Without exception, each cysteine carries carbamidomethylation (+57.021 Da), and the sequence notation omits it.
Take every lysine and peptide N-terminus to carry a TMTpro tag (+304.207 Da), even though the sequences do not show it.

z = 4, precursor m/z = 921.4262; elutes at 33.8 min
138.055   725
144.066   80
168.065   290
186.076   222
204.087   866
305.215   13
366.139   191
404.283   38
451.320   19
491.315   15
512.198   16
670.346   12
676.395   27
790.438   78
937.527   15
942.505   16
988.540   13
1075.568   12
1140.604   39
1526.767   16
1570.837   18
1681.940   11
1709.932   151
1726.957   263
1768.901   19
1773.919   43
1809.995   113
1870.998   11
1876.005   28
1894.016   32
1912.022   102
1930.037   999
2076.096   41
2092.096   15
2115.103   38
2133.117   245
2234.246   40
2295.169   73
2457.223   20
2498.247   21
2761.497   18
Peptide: VSGQNPTSSNK carrying about 1956 Da of N-glycan of unsettled composition (90%)
Assigned peaks: 451.320 is y1; 937.527 is y6; 404.283 is b1; 491.315 is b2; 676.395 is b4; 790.438 is b5; 988.540 is b7; 1075.568 is b8; 138.055 is HexNAc fragment; 144.066 is HexNAc fragment; 168.065 is HexNAc-2H2O; 186.076 is HexNAc-H2O; 204.087 is HexNAc; 366.139 is HexHexNAc; 512.198 is HexHexNAcFuc; 1726.957 is Y0; 1930.037 is Y1; 2076.096 is Y1+Fuc; 2133.117 is Y2; 2295.169 is Y3; 2457.223 is Y4; 305.215 is tag ion

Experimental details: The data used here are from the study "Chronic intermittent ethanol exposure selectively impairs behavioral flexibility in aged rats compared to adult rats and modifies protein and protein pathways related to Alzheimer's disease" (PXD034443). The sample analysed here came from Rattus norvegicus. Experimental condition: material: hippocampus; time: young adult (8 weeks old at start); tmt mix: ethanol gavage and water gavage rats; fraction: 1. The digesting enzyme was trypsin. Analysis was carried out on Q Exactive HF.